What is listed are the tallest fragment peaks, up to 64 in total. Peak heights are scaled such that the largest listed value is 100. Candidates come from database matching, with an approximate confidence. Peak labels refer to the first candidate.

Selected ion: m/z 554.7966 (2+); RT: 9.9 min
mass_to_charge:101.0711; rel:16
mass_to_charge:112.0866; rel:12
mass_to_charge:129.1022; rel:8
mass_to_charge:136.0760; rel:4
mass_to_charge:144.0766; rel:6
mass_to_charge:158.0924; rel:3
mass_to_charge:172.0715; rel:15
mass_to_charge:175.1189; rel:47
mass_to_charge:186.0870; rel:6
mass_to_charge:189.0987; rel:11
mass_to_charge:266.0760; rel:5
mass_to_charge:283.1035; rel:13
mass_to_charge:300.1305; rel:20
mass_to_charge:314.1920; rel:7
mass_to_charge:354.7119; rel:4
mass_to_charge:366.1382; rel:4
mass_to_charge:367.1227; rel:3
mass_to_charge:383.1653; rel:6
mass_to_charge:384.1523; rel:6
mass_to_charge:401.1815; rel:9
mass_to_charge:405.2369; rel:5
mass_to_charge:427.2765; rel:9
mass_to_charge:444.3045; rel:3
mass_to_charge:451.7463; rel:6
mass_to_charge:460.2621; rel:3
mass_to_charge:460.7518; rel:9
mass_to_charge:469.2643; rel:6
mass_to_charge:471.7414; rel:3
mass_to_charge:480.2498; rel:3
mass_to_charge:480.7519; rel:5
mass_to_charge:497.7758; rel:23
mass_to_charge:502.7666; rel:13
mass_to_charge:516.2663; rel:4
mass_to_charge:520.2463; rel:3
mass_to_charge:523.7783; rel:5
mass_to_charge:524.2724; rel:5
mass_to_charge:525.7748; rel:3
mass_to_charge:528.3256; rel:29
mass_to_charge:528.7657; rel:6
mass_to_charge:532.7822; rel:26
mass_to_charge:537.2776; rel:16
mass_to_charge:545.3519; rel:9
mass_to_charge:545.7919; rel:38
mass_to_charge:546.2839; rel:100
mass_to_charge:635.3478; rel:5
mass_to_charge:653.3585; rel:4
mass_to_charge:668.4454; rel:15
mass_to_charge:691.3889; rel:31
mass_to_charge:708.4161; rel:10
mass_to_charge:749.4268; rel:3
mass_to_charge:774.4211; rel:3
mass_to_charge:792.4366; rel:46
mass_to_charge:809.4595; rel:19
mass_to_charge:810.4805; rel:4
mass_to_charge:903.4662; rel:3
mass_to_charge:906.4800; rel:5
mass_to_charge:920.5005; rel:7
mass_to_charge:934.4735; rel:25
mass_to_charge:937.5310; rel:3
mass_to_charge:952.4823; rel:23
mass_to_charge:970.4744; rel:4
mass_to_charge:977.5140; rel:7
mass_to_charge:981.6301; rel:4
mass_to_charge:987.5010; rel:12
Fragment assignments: imm(Q) 101.0711 | imm(R-NH3) 112.0866 | imm(Y) 136.0760 | a2 144.0766 | y1-NH3 158.0924 | b2 172.0715 | y1 175.1189 | internal GQ 186.0870 | b3-NH3 283.1035 | b3 300.1305 | y2-NH3 314.1920 | y5^2+ 354.7119 | b4-H2O 383.1653 | b4-NH3 384.1523 | b4 401.1815 | y6^2+ 405.2369 | y3-NH3 427.2765 | y3 444.3045 | y7-H2O^2+ 460.2621 | y7-NH3^2+ 460.7518 | y7^2+ 469.2643 | y8^2+ 497.7758 | y4-NH3 528.3256 | y4 545.3519 | precursor-H2O^2+ 545.7919 | precursor-NH3^2+ 546.2839 | y5-NH3 691.3889 | y5 708.4161 | y6-NH3 792.4366 | y6 809.4595 | a8 906.4800 | y7-NH3 920.5005 | b8 934.4735 | y7 937.5310 | y8-NH3 977.5140
Proposed sequence: NGQTYTIRR (99%)
Formula: C46H77N17O15
Error: +0.1 ppm
Explained intensity: 73%
Bonds covered: 7 of 8
From protein: Uncharacterized protein (Amuc_1099, B2UR40)
Precursor neutral mass: 1107.579 Da
Order not fixed by the main ion series: I7-R8

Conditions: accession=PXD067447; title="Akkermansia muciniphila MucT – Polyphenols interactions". Sampled organism(s): Akkermansia muciniphila ATCC BAA-835. Sample conditions: strain: MucT (ATCC BAA-835); material: cells; medium: basal medium; treatment: vehicle control; time: 12 h. The digest was prepared with trypsin. Fragmentation: HCD; instrument: Orbitrap Exploris 480.